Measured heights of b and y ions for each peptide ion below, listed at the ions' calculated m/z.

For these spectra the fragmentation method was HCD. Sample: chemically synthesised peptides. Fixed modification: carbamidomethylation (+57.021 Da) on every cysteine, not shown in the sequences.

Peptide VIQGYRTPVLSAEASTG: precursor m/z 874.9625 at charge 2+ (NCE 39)
177.087/0.58 (y2)
213.160/0.58 (b2)
264.119/0.16 (y3)
341.218/0.24 (b3)
398.240/0.14 (b4)
458.256/0.23 (b8++)
507.790/0.09 (b9++)
561.303/0.06 (b5)
564.332/0.06 (b10++)
607.848/0.04 (b11++)
717.404/0.39 (b6)
818.452/0.26 (b7)
915.505/0.44 (b8)
1014.573/1.00 (b9)
1127.657/0.54 (b10)
1188.622/0.05 (y12)
1214.689/0.34 (b11)
1285.726/0.28 (b12)
1408.707/0.12 (y14)
1414.769/0.41 (b13)
1536.765/0.06 (y15)

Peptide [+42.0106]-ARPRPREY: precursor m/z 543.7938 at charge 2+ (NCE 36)
182.081/0.06 (y1)
270.156/0.41 (b2)
367.209/0.01 (b3)
388.736/1.00 (b6++)
409.219/0.06 (y6++)
453.257/0.23 (b7++)
467.225/0.01 (y3)
487.270/0.02 (y7++)
564.278/0.23 (y4)
620.363/0.02 (b5)
817.432/0.18 (y6)

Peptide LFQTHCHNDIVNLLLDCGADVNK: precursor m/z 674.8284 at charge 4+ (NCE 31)
147.113/0.03 (y1)
261.156/0.10 (y2)
360.224/0.05 (y3)
382.174/0.04 (y7++)
475.251/0.06 (y4)
493.898/0.02 (b12+++)
496.229/0.03 (y9++)
546.288/0.04 (y5)
577.246/0.28 (b9++)
603.310/0.21 (y6)
627.325/0.01 (b5)
633.788/0.29 (b10++)
683.322/0.25 (b11++)
740.344/1.00 (b12++)
741.354/0.16 (b19+++)
763.340/0.15 (y7)
796.886/0.54 (b13++)
853.428/0.07 (b14++)
878.367/0.30 (y8)
991.451/0.20 (y9)
1153.484/0.02 (b9)

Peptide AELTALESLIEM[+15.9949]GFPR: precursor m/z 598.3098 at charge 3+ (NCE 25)
175.119/0.20 (y1)
201.087/0.53 (b2)
272.172/0.59 (y2)
312.152/0.11 (y5++)
314.171/0.13 (b3)
376.673/0.15 (y6++)
415.219/0.10 (b4)
419.240/0.11 (y3)
433.215/0.31 (y7++)
476.262/0.43 (y4)
486.256/0.19 (b5)
533.273/0.07 (y9++)
597.795/0.19 (y10++)
599.340/0.17 (b6)
623.297/0.42 (y5)
654.337/0.06 (y11++)
728.383/0.10 (b7)
740.379/0.11 (y13++)
752.340/1.00 (y6)
796.921/0.09 (y14++)
815.415/0.14 (b8)
865.424/0.68 (y7)
928.499/0.11 (b9)
978.508/0.13 (y8)
1041.583/0.09 (b10)
1065.540/0.25 (y9)
1194.582/0.09 (y10)

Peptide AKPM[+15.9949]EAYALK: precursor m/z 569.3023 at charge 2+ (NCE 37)
147.113/0.52 (y1)
200.139/0.23 (b2)
260.197/0.21 (y2)
331.234/0.15 (y3)
421.210/0.01 (y7++)
469.736/1.00 (y8++)
494.297/0.17 (y4)
533.784/0.06 (y9++)
565.334/0.16 (y5)
573.270/0.01 (b5)
644.307/0.02 (b6)
694.377/0.28 (y6)
807.371/0.07 (b7)
841.412/0.20 (y7)
878.408/0.05 (b8)
938.465/0.34 (y8)

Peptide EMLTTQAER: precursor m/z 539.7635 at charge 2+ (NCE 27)
175.119/0.07 (y1)
261.090/0.36 (b2)
302.656/0.04 (y5++)
304.162/0.08 (y2)
353.180/0.06 (y6++)
374.174/0.06 (b3)
375.199/0.23 (y3)
409.722/0.08 (y7++)
475.222/0.03 (b4)
503.257/0.33 (y4)
604.305/0.75 (y5)
705.353/1.00 (y6)
818.437/0.64 (y7)
949.477/0.02 (y8)

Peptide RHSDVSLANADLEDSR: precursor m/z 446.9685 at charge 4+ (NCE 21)
175.119/0.02 (y1)
248.617/0.02 (b4++)
253.614/0.02 (y4++)
262.151/0.33 (y2)
289.487/0.08 (b8+++)
294.167/0.02 (b2)
298.151/0.03 (b5++)
310.156/0.22 (y5++)
327.502/0.06 (b9+++)
341.667/0.11 (b6++)
351.181/0.14 (b10+++)
367.669/0.03 (y6++)
377.178/0.57 (y3)
389.523/0.08 (b11+++)
398.209/0.40 (b7++)
403.188/0.02 (y7++)
427.218/0.01 (b12+++)
433.728/0.60 (b8++)
490.749/0.89 (b9++)
496.226/0.05 (b4)
506.221/1.00 (y4)
526.268/0.29 (b10++)
583.781/0.88 (b11++)
595.295/0.10 (b5)
619.305/0.62 (y5)
640.323/0.03 (b12++)
682.327/0.17 (b6)
734.332/0.35 (y6)
795.411/0.17 (b7)
805.369/0.06 (y7)
866.448/0.15 (b8)
919.412/0.01 (y8)
1166.555/0.02 (b11)

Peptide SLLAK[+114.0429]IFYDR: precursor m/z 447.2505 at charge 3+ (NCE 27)
175.119/0.14 (y1)
201.123/0.50 (b2)
290.146/0.12 (y2)
300.642/0.08 (y4++)
314.207/0.07 (b3)
357.184/0.03 (y5++)
453.209/0.48 (y3)
478.253/0.27 (y6++)
513.772/0.24 (y7++)
570.314/0.38 (y8++)
600.278/1.00 (y4)
627.382/0.10 (b5)
713.362/0.66 (y5)
740.466/0.06 (b6)
955.500/0.15 (y6)
1026.537/0.08 (y7)

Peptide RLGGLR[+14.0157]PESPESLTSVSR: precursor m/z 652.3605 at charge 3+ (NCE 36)
175.119/0.71 (y1)
262.151/0.10 (y2)
334.222/0.36 (b6++)
361.219/0.04 (y3)
382.748/0.02 (b7++)
384.235/0.11 (b4)
447.269/0.75 (b8++)
448.251/0.20 (y4)
488.259/0.27 (y9++)
490.785/0.26 (b9++)
497.319/0.25 (b5)
549.299/0.43 (y5)
603.833/0.48 (b11++)
644.823/0.13 (y12++)
647.349/1.00 (b12++)
662.383/0.21 (y6)
703.891/0.38 (b13++)
749.415/0.67 (y7)
754.415/0.28 (b14++)
797.931/0.69 (b15++)
814.934/0.03 (y15++)
843.444/0.64 (y16++)
847.465/0.25 (b16++)
878.458/0.38 (y8)
890.981/0.36 (b17++)
899.987/0.98 (y17++)
975.511/0.94 (y9)
1062.543/0.59 (y10)
1191.585/0.09 (y11)
1288.638/0.44 (y12)

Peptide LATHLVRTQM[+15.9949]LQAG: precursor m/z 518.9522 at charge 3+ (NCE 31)
147.076/0.28 (y2)
185.128/0.06 (b2)
396.248/0.02 (b7++)
423.235/0.06 (b4)
510.269/0.04 (y9++)
510.801/0.22 (b9++)
536.319/0.06 (b5)
584.319/1.00 (b10++)
635.388/0.04 (b6)
640.861/0.53 (b11++)
704.890/0.27 (b12++)
740.409/0.03 (b13++)
1020.595/0.02 (b9)

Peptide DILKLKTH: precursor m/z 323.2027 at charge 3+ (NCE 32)
156.077/1.00 (y1)
229.118/0.05 (b2)
257.124/0.83 (y2)
313.703/0.23 (y5++)
370.245/0.17 (y6++)
385.219/0.32 (y3)
498.303/0.73 (y4)
626.398/0.28 (y5)